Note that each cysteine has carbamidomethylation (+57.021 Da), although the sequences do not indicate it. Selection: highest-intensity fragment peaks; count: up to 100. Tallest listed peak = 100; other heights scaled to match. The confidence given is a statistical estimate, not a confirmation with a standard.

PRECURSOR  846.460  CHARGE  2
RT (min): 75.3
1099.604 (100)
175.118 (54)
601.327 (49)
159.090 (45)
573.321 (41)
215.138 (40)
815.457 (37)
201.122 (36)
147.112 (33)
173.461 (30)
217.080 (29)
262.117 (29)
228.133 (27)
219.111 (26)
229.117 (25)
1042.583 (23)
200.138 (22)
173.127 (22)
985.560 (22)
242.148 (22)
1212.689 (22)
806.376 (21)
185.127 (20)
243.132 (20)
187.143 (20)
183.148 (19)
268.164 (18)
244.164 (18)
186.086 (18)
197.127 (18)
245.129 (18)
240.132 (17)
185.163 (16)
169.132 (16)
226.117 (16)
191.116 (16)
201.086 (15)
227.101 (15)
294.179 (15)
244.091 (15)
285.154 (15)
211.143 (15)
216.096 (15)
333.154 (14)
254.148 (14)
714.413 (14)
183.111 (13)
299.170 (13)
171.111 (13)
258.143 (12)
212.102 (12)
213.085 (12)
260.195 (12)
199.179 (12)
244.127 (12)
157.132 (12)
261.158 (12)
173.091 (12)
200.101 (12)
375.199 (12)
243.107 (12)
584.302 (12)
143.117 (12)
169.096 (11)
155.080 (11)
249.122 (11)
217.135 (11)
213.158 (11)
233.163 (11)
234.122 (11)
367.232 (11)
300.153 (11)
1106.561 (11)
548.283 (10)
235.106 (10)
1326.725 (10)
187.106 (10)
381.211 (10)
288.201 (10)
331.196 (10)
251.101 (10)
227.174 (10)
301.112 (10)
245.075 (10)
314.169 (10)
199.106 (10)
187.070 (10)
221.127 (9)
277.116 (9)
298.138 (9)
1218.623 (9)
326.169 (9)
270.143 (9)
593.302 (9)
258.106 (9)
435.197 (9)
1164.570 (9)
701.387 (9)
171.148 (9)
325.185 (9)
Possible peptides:
* FAFNLGGGITLPISER 85%
* FAFNLGGGITLPLSER 10%
Mods: none | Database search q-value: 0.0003 | Neutral mass: 1690.905 Da | Order taken from the database: F1-A2, G8-I9, P12-E15
Marked peaks, assuming the first: [(175.118, "y1"), (191.116, "a2"), (219.111, "b2"), (228.133, "internal LGG"), (285.154, "internal NLG"), (333.154, "internal AFN"), (375.199, "internal FNL"), (584.302, "y5-NH3"), (593.302, "b5"), (601.327, "y5"), (714.413, "y6"), (815.457, "y7"), (985.560, "y9"), (1042.583, "y10"), (1099.604, "y11"), (1212.689, "y12"), (1326.725, "y13")]

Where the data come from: Recorded for this sample: organism: mouse gut microbiome with Escherichia coli spike-in; material: feces peptides spiked with E. coli peptides; treatment: 13C-labeled E. coli peptide spike-in; dose: 50 atom% 13C. The digestion used trypsin. Which instrument and fragmentation? Orbitrap Fusion and HCD.